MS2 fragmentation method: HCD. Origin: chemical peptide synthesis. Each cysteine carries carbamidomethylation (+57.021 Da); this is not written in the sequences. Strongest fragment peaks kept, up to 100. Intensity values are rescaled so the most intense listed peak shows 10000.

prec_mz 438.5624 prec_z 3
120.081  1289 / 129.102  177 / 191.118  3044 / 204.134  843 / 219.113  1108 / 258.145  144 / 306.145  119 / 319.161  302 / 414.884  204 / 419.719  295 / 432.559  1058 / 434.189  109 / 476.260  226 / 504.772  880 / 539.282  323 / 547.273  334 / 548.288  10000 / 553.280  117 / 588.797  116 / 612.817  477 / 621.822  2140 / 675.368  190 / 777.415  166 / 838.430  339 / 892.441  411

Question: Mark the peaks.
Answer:
* 204.134 = y_2 +GK
* 319.161 = y_3 +D
* 434.189 = y_4 +D
* 547.273 = y_5 +L
* 675.368 = y_6 +K
* 838.430 = y_7 +Y
* 419.719 = y_7++
* 476.260 = y_8++ +I
* 504.772 = y_9++ +G
* 548.288 = y_10++ +S
* 621.822 = y_11++ +F
* 414.884 = y_11+++
* 219.113 = b_2 +AF
* 306.145 = b_3 +S
* 129.102 = y_1-H2O
* 539.282 = y_10-H2O++
* 612.817 = y_11-H2O++
* 191.118 = a_2
* 432.559 = prec-H2O+++
* 258.145 = SGI internal
* 120.081 = Imm-F

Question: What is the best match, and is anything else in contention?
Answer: AFSGIYKLDDGK
Estimated probability: 99%